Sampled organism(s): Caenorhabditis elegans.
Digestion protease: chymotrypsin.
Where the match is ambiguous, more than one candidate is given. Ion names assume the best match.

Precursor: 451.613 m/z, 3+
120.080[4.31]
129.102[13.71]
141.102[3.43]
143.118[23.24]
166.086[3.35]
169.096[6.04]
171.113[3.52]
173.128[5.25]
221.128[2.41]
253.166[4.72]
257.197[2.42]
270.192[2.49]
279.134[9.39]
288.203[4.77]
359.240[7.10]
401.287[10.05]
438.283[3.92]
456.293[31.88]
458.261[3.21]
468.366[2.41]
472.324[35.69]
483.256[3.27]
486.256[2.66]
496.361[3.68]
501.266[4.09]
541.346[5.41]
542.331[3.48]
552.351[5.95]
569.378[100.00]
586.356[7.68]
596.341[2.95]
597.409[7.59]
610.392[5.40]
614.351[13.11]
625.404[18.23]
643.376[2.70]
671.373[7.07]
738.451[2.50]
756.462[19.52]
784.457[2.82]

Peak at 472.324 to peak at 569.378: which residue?
The match is proline (P): gap 97.054, residue mass 97.053.

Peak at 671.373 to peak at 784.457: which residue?
Peak-to-peak difference 113.084; matches leucine or isoleucine (L/I), residue mass 113.084.

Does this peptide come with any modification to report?
The answer is no.

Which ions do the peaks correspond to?
y2 +RL 288.203 | y3 +I 401.287 | y4 +A 472.324 | y5 +P 569.378 | b2 +GL 171.113 | b5 +KKD 542.331 | b6 +E 671.373 | b7 +L 784.457 | y2-H2O 270.192 | y5-NH3 552.351 | b3-H2O^2+ 141.102 | a2 143.118 | a6 643.376 | a7 756.462 | int PA 169.096 | int KK 257.197 | int PAIR 438.283 | int KDEL 486.256 | int KKDE 501.266

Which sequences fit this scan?
GLKKDELPAIRL [confident]

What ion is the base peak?
At m/z 569.378: y5, corresponding to the last 5 residues (PAIRL), charge 1+.